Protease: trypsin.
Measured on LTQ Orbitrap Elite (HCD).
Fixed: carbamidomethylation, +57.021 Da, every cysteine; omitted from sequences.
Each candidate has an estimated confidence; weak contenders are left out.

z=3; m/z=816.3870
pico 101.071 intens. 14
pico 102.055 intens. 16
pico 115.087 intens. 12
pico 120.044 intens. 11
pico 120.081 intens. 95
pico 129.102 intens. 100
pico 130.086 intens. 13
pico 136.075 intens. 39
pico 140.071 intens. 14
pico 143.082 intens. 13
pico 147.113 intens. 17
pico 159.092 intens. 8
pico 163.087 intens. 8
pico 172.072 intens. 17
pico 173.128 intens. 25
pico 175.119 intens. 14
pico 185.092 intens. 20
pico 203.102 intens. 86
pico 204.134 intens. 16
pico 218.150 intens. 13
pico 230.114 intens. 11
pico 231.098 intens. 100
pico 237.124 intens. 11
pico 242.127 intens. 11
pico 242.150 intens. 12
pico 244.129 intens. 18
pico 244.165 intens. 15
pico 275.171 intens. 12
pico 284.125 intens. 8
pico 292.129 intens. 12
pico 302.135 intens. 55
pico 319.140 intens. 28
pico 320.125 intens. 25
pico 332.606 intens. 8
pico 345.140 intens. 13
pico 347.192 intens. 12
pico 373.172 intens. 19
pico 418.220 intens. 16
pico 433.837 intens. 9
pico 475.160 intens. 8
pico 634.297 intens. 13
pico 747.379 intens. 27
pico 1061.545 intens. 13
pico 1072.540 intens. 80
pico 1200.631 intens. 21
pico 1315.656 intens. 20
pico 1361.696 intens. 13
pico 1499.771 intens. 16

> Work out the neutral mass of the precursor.
2446.139 Da, calculated as (m/z − 1.00728) × 3.

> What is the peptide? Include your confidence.
TEAAATQDCALDKPLDLSEWGR, 0.99

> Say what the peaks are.
| m/z | ion |
|---|---|
| 175.119 | y1 |
| 418.220 | y3 |
| 634.297 | y5 |
| 747.379 | y6 |
| 1072.540 | y9 |
| 1200.631 | y10 |
| 1315.656 | y11 |
| 231.098 | b2 |
| 302.135 | b3 |
| 373.172 | b4 |
| 284.125 | b3-H2O |
| 203.102 | a2 |
| 115.087 | internal-AA-CO |
| 143.082 | internal-AA |
| 230.114 | internal-TQ |
| 244.129 | internal-DK |
| 345.140 | internal-TQD |
| 475.160 | internal-QDCA |
| 101.071 | imm(Q) |
| 102.055 | imm(E) |
| 159.092 | imm(W) |

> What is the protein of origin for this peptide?
RBBP8 N-terminal-like protein (RBBP8NL, Q8NC74), residues 428 to 449.